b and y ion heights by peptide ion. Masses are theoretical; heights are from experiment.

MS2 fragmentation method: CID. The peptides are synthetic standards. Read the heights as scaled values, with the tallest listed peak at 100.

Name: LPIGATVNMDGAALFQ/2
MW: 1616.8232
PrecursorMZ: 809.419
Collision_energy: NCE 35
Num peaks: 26
294.145 40 y2
324.228 5 b3
381.250 1 b4
407.229 14 y3
452.287 4 b5
478.266 10 y4
549.303 5 y5
553.334 1 b6
606.325 44 y6
652.403 63 b7
721.352 20 y7
766.446 14 b8
852.392 7 y8
897.486 8 b9
966.435 42 y9
1012.513 10 b10
1065.503 3 y10
1069.535 5 b11
1140.572 19 b12
1166.551 2 y11
1211.609 44 b13
1237.588 1 y12
1294.610 8 y13
1324.693 100 b14
1471.761 43 b15
1504.746 1 y15

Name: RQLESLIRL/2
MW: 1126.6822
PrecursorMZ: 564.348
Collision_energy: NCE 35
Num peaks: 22
264.150 1 b4²⁺
285.167 2 b2
288.203 3 y2
301.205 1 y5²⁺
307.666 1 b5²⁺
364.208 1 b6²⁺
398.251 5 b3
401.287 3 y3
420.751 3 b7²⁺
422.269 3 y7²⁺
486.298 8 y8²⁺
498.801 100 b8²⁺
514.371 2 y4
527.294 23 b4
601.403 25 y5
614.326 5 b5
727.410 20 b6
730.446 5 y6
840.494 22 b7
843.530 7 y7
971.588 14 y8
996.595 3 b8

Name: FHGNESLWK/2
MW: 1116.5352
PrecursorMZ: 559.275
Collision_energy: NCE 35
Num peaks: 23
228.603 1 b4²⁺
267.158 1 y4²⁺
285.135 47 b2
293.124 1 b5²⁺
331.679 1 y5²⁺
333.192 7 y2
342.156 4 b3
388.701 1 y6²⁺
393.182 1 b7²⁺
417.211 1 y7²⁺
446.276 2 y3
456.199 5 b4
485.741 66 y8²⁺
486.222 66 b8²⁺
533.308 10 y4
585.242 4 b5
662.351 2 y5
672.274 1 b6
776.394 5 y6
785.358 9 b7
833.415 100 y7
970.474 2 y8
971.437 10 b8

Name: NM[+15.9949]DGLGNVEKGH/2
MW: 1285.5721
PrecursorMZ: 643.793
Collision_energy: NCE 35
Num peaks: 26
213.098 17 y2
262.086 18 b2
341.193 31 y3
342.177 8 y6²⁺
377.113 22 b3
427.230 3 y8²⁺
434.134 13 b4
455.741 21 y9²⁺
470.236 26 y4
513.254 37 y10²⁺
547.218 34 b5
566.259 13 b11²⁺
569.304 40 y5
586.772 43 y11²⁺
604.240 17 b6
683.347 17 y6
718.282 14 b7
740.369 100 y7
817.351 14 b8
853.453 13 y8
910.474 78 y9
946.393 11 b9
1025.501 57 y10
1074.488 9 b10
1131.510 27 b11
1172.536 1 y11

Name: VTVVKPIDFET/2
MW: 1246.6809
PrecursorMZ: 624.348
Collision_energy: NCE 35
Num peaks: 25
201.123 7 b2
249.108 8 y2
264.181 1 b5²⁺
300.192 7 b3
369.250 1 b7²⁺
396.177 4 y3
399.260 26 b4
425.221 1 y7²⁺
426.763 1 b8²⁺
500.297 8 b9²⁺
511.203 7 y4
524.290 17 y9²⁺
527.355 13 b5
564.819 100 b10²⁺
624.288 1 y5
624.408 1 b6
721.340 25 y6
737.492 11 b7
849.435 25 y7
852.519 14 b8
948.504 22 y8
999.587 23 b9
1047.572 25 y9
1128.630 7 b10
1148.620 1 y10

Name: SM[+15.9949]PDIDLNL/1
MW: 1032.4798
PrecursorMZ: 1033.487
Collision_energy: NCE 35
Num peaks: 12
332.127 1 b3
359.229 1 y3
447.154 2 b4
474.256 1 y4
560.238 13 b5
587.340 2 y5
675.265 9 b6
702.367 1 y6
788.349 39 b7
799.420 100 y7
902.392 31 b8
946.455 1 y8

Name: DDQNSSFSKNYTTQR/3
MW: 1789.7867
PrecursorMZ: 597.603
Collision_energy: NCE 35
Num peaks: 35
175.119 2 y1
231.061 11 b2
253.140 1 y4²⁺
303.178 3 y2
334.672 4 y5²⁺
359.120 5 b3
391.693 3 y6²⁺
404.225 29 y3
455.741 7 y7²⁺
473.163 10 b4
499.257 18 y8²⁺
505.215 100 b9²⁺
505.273 100 y4
560.195 8 b5
562.236 35 b10²⁺
572.791 27 y9²⁺
616.307 21 y10²⁺
643.768 74 b11²⁺
647.227 5 b6
659.823 16 y11²⁺
668.336 22 y5
694.292 15 b12²⁺
716.844 57 y12²⁺
780.874 43 y13²⁺
782.379 25 y6
794.295 6 b7
808.845 3 b14²⁺
838.387 5 y14²⁺
881.327 3 b8
910.474 1 y7
997.506 1 y8
1009.422 6 b9
1123.465 5 b10
1231.607 1 y10
1286.528 1 b11

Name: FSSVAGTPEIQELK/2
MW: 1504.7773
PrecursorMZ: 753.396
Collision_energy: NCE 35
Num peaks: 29
235.108 2 b2
260.197 3 y2
322.140 1 b3
389.239 5 y3
421.208 4 b4
479.266 1 y8²⁺
492.245 9 b5
517.298 9 y4
543.295 2 y10²⁺
549.267 2 b6
592.830 2 y11²⁺
630.382 5 y5
636.346 8 y12²⁺
650.314 11 b7
679.862 3 y13²⁺
747.367 1 b8
759.425 1 y6
856.477 100 y7
876.410 2 b9
957.525 19 y8
989.494 3 b10
1014.547 69 y9
1085.584 39 y10
1117.552 3 b11
1184.652 3 y11
1246.595 5 b12
1271.684 2 y12
1358.716 1 y13
1359.679 5 b13

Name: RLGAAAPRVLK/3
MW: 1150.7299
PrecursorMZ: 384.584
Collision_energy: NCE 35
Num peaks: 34
130.602 6 y2²⁺
147.113 6 y1
164.111 1 b3²⁺
180.136 1 y3²⁺
199.629 1 b4²⁺
235.148 1 b5²⁺
258.187 1 y4²⁺
260.197 1 y2
270.666 1 b6²⁺
306.713 1 y5²⁺
319.193 1 b7²⁺
327.214 1 b3
342.232 4 y6²⁺
359.265 1 y3
397.243 12 b8²⁺
398.251 13 b4
413.269 1 y8²⁺
441.780 2 y9²⁺
446.777 24 b9²⁺
469.288 32 b5
498.322 2 y10²⁺
503.319 100 b10²⁺
515.366 1 y4
540.325 9 b6
612.419 20 y5
637.378 1 b7
683.456 2 y6
754.493 1 y7
793.479 1 b8
825.531 1 y8
882.552 1 y9
892.548 1 b9
995.636 1 y10
1005.632 1 b10